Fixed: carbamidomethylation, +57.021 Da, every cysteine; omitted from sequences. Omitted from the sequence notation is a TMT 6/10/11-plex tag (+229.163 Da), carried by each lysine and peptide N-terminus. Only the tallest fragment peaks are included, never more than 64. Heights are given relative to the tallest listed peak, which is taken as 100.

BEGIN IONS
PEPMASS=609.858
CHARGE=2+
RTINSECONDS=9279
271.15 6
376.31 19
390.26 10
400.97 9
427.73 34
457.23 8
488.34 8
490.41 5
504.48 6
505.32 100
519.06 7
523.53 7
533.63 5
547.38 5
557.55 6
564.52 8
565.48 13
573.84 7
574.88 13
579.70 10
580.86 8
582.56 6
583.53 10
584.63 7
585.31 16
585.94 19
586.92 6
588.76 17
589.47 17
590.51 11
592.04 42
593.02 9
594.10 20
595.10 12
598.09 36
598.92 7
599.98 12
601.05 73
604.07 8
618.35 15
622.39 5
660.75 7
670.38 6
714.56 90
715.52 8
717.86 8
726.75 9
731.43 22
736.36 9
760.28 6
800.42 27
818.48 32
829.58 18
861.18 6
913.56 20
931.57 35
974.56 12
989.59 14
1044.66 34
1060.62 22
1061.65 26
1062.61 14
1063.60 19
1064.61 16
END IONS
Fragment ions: y2-NH3 = 271.15, b1 = 390.26, y4 = 488.34, b2 = 505.32, prec-H2O 2+ = 601.05, b3 = 618.35, y6 = 714.56, y6 M+1 = 715.52, b4 = 731.43, b5-H2O = 800.42, b5 = 818.48, y7 = 829.58, b6-H2O = 913.56, b6 = 931.57, b7 = 1044.66
Ranked matches:
- CDILSILR - 0.99
Mods: only the fixed ones; Matched intensity: 45%; Bonds covered: 7 of 7; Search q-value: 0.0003; Protein: Ubiquitin thioesterase OTUB2 (OTUB2, Q96DC9); Residues: 13-20; Taxon: Homo sapiens; Order not shown by the fragments: none

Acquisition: Organism: Homo sapiens. Sample conditions: run type: fraction series; strain: Jurkat; material: cells; health: T-cell acute lymphoblastic leukemia cell line; time: 4 hours; tmt channels: vehicle (DMSO) x3, ALV1 1 µM, ALV2 1 µM; fraction: 22. The proteins were cleaved with trypsin. Run on Orbitrap Fusion Lumos, fragmented with CID. Low-resolution MS/MS; allow 0.5 m/z on fragment masses.